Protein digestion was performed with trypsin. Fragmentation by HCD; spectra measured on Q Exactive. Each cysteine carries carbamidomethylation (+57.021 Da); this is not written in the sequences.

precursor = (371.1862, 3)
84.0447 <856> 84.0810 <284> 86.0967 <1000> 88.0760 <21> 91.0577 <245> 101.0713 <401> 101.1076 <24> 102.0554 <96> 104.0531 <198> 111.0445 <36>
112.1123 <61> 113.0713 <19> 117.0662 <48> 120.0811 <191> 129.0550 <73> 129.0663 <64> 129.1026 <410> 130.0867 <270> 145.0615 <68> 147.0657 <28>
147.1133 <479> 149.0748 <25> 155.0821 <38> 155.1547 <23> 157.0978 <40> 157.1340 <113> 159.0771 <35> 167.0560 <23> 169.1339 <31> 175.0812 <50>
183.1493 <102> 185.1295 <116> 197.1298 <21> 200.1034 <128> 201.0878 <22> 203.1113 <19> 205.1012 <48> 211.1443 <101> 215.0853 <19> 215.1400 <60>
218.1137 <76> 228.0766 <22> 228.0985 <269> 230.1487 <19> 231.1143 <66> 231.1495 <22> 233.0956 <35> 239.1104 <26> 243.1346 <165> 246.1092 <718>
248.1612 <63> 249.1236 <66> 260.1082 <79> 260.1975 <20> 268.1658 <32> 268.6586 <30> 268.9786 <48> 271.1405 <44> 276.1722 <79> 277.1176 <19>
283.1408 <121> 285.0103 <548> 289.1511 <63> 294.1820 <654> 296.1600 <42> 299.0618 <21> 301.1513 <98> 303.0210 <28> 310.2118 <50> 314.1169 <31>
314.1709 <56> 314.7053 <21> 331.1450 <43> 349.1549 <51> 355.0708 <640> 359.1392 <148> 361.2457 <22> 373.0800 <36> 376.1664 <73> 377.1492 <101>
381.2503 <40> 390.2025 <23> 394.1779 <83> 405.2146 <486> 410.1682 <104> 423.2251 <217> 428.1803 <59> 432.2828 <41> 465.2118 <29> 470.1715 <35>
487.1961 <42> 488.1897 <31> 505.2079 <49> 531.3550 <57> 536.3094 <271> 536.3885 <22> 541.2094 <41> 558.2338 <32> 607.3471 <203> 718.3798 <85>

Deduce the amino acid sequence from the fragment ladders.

The neutral mass calculated from the precursor m/z 371.1862 and charge 3+ is 1110.537 Da.

y series read C-terminus first; origin at water plus a proton (19.018):
y1 147.1133: +128.0955 = K
y2 294.1820: +147.0687 = F
y3 423.2251: +129.0431 = E
y4 536.3094: +113.0843 = L/I
y5 607.3471: +71.0377 = A
Subtracting the last y ion from MH+: 504.20 = unidentified residues

The b-ion series, read from the N-terminus, with a start of 1.007 (one proton):
b2 145.0615: +144.0542 = a gap that may be G + S (this step gives no order)
b3 246.1092: +101.0477 = T
b4 377.1492: +131.0400 = M
b5 505.2079: +128.0587 = Q

These singly charged ions give only part of the sequence: [144.0542]TMQALEFK. L stands for leucine or isoleucine, which have the same mass.

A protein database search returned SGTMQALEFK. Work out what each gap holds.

The gap of 144.0542 is SG, calculated 144.053.
The whole peptide comes to 1110.538 Da, against 1110.537 measured.

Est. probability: 99%
Peak annotations: immonium E-H2O (84.0447) | immonium K-NH3 (84.0810) | immonium L/I (86.0967) | immonium Q (101.0713) | immonium K (101.1076) | immonium E (102.0554) | immonium M (104.0531) | a(2)+ (117.0662) | immonium F (120.0811) | y(1)-H2O+ (129.1026) | y(1)-NH3+ (130.0867) | b(2)+ (145.0615) | y(1)+ (147.1133) | AL-CO internal (157.1340) | GT internal (159.0771) | AL internal (185.1295) | QA internal (200.1034) | y(3)-H2O++ (203.1113) | TM-CO internal (205.1012) | TM-H2O internal (215.0853) | LE-CO internal (215.1400) | a(3)+ (218.1137) | b(3)-H2O+ (228.0985) | TM internal (233.0956) | LE internal (243.1346) | b(3)+ (246.1092) | EF-CO internal (249.1236) | MQ internal (260.1082) | y(4)++ (268.6586) | y(2)-H2O+ (276.1722) | EF internal (277.1176) | y(2)+ (294.1820) | ALE-H2O internal (296.1600) | ALE internal (314.1709) | MQA internal (331.1450) | a(4)+ (349.1549) | b(4)-H2O+ (359.1392) | b(4)+ (377.1492) | LEF internal (390.2025) | y(3)-H2O+ (405.2146) | y(3)+ (423.2251) | b(5)-H2O+ (487.1961) | b(5)+ (505.2079) | y(4)+ (536.3094) | b(6)-H2O+ (558.2338) | y(5)+ (607.3471) | y(6)-NH3+ (718.3798)